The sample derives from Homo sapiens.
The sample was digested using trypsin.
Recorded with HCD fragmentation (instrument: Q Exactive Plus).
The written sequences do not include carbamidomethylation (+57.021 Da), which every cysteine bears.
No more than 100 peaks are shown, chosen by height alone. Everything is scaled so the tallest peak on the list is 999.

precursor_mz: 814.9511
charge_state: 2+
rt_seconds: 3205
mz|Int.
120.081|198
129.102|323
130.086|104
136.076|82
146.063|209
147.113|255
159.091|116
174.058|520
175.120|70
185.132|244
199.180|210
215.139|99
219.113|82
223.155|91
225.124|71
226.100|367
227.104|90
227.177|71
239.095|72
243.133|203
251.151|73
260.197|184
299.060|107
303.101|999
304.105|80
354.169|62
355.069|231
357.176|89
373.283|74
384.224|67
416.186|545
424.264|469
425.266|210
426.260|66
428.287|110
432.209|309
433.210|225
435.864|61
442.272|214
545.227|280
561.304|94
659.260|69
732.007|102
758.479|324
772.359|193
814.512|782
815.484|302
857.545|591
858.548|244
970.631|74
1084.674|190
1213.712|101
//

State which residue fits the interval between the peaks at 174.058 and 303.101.
The two peaks differ by 129.043; this matches glutamate (E), residue mass 129.043.

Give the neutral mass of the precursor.
A neutral mass of 1627.888 Da follows from (m/z − 1.00728) × 2.

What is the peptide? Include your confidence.
1. (+26)-M(ox)ELENIVANTVLLK: fairly confident, 90%

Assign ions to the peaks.
129.102 -> y1-H2O, 130.086 -> y1-NH3, 146.063 -> a1, 147.113 -> y1, 174.058 -> b1, 199.180 -> int. LL-CO, 215.139 -> int. EL-CO, 225.124 -> int. EL-H2O, 227.177 -> int. LL, 243.133 -> int. EL, 260.197 -> y2, 303.101 -> b2, 304.105 -> b2 isotope, 357.176 -> int. LEN, 373.283 -> y3, 416.186 -> b3, 545.227 -> b4, 758.479 -> y7, 772.359 -> b6, 857.545 -> y8, 858.548 -> y8 isotope, 970.631 -> y9, 1084.674 -> y10, 1213.712 -> y11

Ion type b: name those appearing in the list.
b1, b2, b3, b4 and b6.

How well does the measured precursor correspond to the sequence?
Theoretical m/z 814.9500; mass error +1.3 ppm.